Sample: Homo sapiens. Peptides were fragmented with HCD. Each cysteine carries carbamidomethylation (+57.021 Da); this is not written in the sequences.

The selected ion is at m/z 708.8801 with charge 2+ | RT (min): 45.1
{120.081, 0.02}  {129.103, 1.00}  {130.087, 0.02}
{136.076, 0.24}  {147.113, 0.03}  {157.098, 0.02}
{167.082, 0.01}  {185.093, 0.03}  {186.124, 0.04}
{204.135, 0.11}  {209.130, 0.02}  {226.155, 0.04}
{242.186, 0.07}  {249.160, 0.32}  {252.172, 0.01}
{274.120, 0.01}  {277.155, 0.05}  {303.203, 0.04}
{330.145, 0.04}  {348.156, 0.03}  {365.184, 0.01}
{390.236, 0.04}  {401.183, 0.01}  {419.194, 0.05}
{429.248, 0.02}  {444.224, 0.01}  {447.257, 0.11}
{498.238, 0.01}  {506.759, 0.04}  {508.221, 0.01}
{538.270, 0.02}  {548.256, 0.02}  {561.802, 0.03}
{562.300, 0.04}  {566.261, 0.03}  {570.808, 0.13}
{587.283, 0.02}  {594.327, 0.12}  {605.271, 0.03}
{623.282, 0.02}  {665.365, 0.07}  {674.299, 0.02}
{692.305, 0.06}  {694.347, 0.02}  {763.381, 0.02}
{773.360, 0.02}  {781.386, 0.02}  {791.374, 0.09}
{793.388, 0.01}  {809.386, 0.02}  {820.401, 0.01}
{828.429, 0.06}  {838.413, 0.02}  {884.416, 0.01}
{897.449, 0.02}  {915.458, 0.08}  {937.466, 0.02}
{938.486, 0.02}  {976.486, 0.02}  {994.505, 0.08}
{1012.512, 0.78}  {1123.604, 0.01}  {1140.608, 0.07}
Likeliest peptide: YLKPSYAFGSVGK, 0.99
Modified residues: none
Molecular formula: C68H101N15O18
Calculated monoisotopic mass: 1415.7449 Da
Precursor error: +0.5 ppm
Intensity explained: 87%
Backbone bonds with an ion: 11 of 12
Order taken from the database: Y1-L2
Annotated peaks: 120.08: F immonium, 129.10: y1-H2O, 130.09: y1-NH3, 136.08: Y immonium, 147.11: y1, 157.10: int(VG), 167.08: int(PS-H2O), 185.09: int(PS), 186.12: y2-H2O, 204.14: y2, 226.16: int(KP), 242.19: int(LK), 249.16: a2, 277.16: b2, 303.20: y3, 330.15: int(PSY-H2O), 348.16: int(PSY), 390.24: y4, 419.19: int(PSYA), 429.25: y5-H2O, 447.26: y5, 506.76: y10++, 561.80: y11-H2O++, 562.30: y11-NH3++, 566.26: int(PSYAF), 570.81: y11++, 594.33: y6, 623.28: int(PSYAFG), 665.37: y7, 828.43: y8, 897.45: y9-H2O, 915.46: y9, 994.51: y10-H2O, 1012.51: y10, 1140.61: y11